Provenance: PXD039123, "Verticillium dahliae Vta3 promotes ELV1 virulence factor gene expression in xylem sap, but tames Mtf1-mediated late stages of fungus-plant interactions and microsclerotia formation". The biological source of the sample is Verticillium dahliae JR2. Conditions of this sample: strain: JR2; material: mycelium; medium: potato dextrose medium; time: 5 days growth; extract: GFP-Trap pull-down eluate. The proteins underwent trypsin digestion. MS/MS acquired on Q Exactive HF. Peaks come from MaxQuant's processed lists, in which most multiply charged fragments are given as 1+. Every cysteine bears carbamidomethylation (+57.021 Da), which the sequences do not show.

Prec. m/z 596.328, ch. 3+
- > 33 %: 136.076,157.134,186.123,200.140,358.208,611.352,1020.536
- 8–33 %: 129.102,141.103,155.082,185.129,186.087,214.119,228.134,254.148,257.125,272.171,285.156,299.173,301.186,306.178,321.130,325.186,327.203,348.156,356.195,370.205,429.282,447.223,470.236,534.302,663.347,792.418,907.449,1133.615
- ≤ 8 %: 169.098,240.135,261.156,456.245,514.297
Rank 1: ALNVANAIIDTFDKGPK, 0.99
Mods: none
Formula: C80H131N21O25
Precursor neutral mass: 1785.962 Da
Residues the ladder does not order: A1-L2, V4-A7, T11-D13, G15-K17
Fragment ions: a2 at 157.134, y9 at 1020.536, y8 at 907.449, int ANA at 257.125, b2 at 185.129, y4 at 429.282, b3 at 299.173, y7 at 792.418, y10 at 1133.615, int NVA at 285.156, int LNV at 327.203, y3 at 301.186, y1-H2O at 129.102, int ANAI at 370.205, int VANA at 356.195